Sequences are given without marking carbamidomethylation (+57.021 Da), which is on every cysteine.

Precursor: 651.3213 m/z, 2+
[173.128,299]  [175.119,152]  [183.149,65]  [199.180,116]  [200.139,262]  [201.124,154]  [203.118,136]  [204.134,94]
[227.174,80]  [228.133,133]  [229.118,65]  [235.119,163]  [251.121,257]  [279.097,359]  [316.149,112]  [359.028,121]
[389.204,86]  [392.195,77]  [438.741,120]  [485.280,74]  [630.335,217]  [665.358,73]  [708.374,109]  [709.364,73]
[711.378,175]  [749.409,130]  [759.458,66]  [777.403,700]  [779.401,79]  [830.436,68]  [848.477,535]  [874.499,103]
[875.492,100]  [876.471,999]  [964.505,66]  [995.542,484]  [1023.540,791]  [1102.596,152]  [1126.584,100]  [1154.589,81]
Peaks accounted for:
mz,ion
279.097,y2 +ME
630.335,b6
777.403,b7 +F
389.204,b7(2+)
876.471,b8 +V
438.741,b8(2+)
1023.540,b9 +F
1154.589,b10 +M
749.409,a7
848.477,a8
995.542,a9
1126.584,a10
Proposed sequence: RPASAFFVFME
Posterior probability: 0.99
Modified residues: none | Error: +0.5 ppm | Explained intensity: 57% | Bonds covered: 5 of 10 | Observed mass: 1300.628 Da | Peptide ends: one end was not made by the enzyme | Order taken from the database: R1-F6

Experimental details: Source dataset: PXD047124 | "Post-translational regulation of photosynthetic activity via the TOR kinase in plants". The sample under study is from Nicotiana benthamiana. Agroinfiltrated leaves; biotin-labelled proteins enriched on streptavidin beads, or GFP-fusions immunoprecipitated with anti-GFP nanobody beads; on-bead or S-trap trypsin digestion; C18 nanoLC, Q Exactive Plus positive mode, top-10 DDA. Sample details: material: leaf; treatment: AZD-8055 (TOR inhibitor); dose: 10 µM. The enzyme used for digestion was trypsin. Which fragmentation method? HCD.